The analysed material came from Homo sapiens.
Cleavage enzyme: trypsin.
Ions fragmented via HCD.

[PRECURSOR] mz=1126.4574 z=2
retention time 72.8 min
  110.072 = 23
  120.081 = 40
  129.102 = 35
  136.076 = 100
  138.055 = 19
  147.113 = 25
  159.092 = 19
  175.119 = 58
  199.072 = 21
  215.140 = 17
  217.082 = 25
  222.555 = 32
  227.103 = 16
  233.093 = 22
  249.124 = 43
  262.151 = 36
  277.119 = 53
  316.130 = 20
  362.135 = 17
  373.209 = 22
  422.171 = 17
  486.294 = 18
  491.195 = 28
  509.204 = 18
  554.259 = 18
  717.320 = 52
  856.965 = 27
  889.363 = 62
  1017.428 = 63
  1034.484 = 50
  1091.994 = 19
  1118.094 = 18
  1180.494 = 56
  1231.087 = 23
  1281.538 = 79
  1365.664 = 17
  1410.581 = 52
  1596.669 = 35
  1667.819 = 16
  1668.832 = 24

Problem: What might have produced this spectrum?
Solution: {"EFYSEWETYQGDYYESR": "high"}

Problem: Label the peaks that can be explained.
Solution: 175.119 = y1; 262.151 = y2; 554.259 = y4; 717.320 = y5; 889.363 = y7; 1017.428 = y8; 1180.494 = y9; 1281.538 = y10; 1410.581 = y11; 1596.669 = y12; 277.119 = b2; 422.171 = b3-H2O; 509.204 = b4-H2O; 249.124 = a2; 199.072 = internal-SE-H2O; 217.082 = internal-SE; 316.130 = internal-EW; 120.081 = imm F; 136.076 = imm Y; 159.092 = imm W

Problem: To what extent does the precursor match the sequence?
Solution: Computed m/z 1126.4582, giving -0.7 ppm error.

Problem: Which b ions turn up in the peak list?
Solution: b2.